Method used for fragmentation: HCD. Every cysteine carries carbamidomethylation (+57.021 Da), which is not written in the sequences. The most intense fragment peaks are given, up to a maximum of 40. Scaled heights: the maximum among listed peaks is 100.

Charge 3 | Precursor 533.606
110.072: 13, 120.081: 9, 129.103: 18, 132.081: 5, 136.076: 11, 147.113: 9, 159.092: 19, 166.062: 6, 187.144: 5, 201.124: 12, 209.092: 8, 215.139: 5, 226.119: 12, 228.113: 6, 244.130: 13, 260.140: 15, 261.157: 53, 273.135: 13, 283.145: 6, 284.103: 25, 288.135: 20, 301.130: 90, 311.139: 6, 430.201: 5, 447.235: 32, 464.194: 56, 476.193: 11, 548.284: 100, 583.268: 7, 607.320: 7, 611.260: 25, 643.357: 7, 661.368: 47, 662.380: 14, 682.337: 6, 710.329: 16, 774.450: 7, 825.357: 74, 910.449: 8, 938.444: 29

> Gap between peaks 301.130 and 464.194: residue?
The observed gap, 163.064, agrees with the residue mass of tyrosine (Y), 163.063.

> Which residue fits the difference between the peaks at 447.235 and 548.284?
They sit 101.049 apart, and that matches threonine (T) (residue mass 101.048).

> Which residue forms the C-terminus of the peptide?
The residue is lysine (K).

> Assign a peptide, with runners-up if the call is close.
YHYFVDIITWNK (0.99)

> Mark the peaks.
- 147.113: y1 +K
- 261.157: y2 +N
- 447.235: y3 +W
- 548.284: y4 +T
- 661.368: y5 +I
- 774.450: y6 +I
- 301.130: b2 +YH
- 464.194: b3 +Y
- 611.260: b4 +F
- 710.329: b5 +V
- 825.357: b6 +D
- 938.444: b7 +I
- 129.103: y1-H2O
- 244.130: y2-NH3
- 643.357: y5-H2O
- 273.135: a2
- 583.268: a4
- 682.337: a5
- 910.449: a7
- 187.144: int. IT-CO
- 215.139: int. IT
- 260.140: int. TW-CO
- 283.145: int. YF-CO
- 288.135: int. TW
- 311.139: int. YF
- 110.072: imm H
- 120.081: imm F
- 136.076: imm Y
- 159.092: imm W

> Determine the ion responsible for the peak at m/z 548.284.
m/z 548.284 = y4; the last 4 residues (TWNK), charge 1+.

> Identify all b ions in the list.
b2, b3, b4, b5, b6 and b7.

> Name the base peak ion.
The signal at m/z 548.284 is annotated y4: the last 4 residues (TWNK), charge 1+.

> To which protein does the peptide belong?
Lipase member H (LIPH, Q8WWY8), residues 329 to 340.